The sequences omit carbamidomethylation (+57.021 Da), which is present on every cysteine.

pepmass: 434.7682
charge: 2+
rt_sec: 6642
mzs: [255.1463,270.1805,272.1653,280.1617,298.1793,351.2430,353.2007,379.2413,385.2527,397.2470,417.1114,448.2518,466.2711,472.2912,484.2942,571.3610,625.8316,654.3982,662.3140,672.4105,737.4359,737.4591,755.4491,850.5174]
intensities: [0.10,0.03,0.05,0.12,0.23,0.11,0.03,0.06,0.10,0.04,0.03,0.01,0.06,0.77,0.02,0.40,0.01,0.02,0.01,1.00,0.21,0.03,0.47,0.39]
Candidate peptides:
1. IPSVSPLR, probability 98%
Precursor mass error: +4.7 ppm | Bonds covered: 4 of 7 | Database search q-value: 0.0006 | Measured neutral mass: 867.522 Da
Interpreted peaks: {"y3 +PLR": 385.2527, "y4 +S": 472.2912, "y5 +V": 571.3610, "y7 +PS": 755.4491, "b3 +IPS": 298.1793, "b4 +V": 397.2470, "y7-H2O": 737.4359, "b4-H2O": 379.2413, "b5-H2O": 466.2711, "a3": 270.1805}

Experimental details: In terms of species, the sample is from Xenopus laevis. Experimental condition: material: chromatin immunoprecipitate from sperm nuclei replicated in egg extract; extract: formaldehyde cross-linked chromatin immunoprecipitation, in-gel tryptic digest. Peptides were produced with trypsin as the protease. The instrument was TripleTOF 4600.